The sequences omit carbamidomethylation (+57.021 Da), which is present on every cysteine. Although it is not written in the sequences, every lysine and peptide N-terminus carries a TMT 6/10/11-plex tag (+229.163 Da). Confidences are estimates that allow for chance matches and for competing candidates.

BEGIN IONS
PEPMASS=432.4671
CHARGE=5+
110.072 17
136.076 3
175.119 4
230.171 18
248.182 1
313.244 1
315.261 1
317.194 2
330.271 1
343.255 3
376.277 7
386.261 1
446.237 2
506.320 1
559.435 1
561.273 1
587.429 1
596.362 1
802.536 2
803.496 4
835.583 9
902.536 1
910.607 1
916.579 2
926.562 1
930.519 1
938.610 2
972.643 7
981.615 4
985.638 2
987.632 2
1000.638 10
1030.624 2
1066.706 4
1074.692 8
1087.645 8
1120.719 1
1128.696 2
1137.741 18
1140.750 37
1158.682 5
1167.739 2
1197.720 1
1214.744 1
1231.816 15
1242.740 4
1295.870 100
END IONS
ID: IYKHAGNIKEAAR (confident, 99%)
Modifications: only the fixed ones
Formula: C89[13C]12H167N24[15N]3O24
Monoisotopic mass: 2157.2991 Da
Cleavages seen: 10 of 12
Taxon: Homo sapiens
Measured neutral mass: 2157.299 Da
Order taken from the database: K3-H4
Fragment matches:
230.171	whole tag
110.072	Imm-H
1000.638	b4
835.583	a3
1087.645	y8
972.643	a4
1158.682	y9
1242.740	b7
803.496	y5
175.119	y1
343.255	b1
136.076	Imm-Y
1128.696	b6
1030.624	y7
446.237	y4
916.579	y6
317.194	y3
506.320	b2
1214.744	a7
315.261	a1

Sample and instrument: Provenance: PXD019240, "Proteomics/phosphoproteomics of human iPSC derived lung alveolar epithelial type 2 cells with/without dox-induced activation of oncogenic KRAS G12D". Species of origin: Homo sapiens. Proteolytic enzyme: trypsin. The instrument was Q Exactive HF-X. The software merged each recognised isotope cluster into one peak at charge 1.